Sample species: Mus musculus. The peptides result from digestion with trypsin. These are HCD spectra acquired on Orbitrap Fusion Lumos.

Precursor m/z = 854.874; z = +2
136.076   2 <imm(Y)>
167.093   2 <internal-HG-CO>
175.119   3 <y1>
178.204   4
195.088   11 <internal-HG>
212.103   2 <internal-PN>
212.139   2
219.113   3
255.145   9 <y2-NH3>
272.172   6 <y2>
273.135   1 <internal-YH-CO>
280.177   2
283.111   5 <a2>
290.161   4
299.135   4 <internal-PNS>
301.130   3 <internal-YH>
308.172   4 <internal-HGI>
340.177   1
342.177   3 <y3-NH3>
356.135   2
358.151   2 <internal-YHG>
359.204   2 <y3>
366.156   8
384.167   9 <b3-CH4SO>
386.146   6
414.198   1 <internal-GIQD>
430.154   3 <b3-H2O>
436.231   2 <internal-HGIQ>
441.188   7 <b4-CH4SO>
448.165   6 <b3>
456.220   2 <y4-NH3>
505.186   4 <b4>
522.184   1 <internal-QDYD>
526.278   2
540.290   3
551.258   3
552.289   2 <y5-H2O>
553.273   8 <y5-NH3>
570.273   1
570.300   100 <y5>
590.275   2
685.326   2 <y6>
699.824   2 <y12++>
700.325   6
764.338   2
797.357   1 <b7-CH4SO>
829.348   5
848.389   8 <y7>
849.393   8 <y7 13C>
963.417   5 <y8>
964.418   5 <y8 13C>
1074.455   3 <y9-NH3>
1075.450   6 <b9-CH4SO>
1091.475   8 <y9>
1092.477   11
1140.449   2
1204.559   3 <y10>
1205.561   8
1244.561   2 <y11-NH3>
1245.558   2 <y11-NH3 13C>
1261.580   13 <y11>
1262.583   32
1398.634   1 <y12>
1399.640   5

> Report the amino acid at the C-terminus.
Arginine, symbol R.

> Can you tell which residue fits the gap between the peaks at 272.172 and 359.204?
The gap equals 87.032 and corresponds to serine (S), which has a residue mass of 87.032.

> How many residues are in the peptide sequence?
14 residues in total.

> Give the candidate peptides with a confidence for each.
M(ox)YHGIQDYDPNSPR
Match confidence: 99%
Lower-ranked matches: none close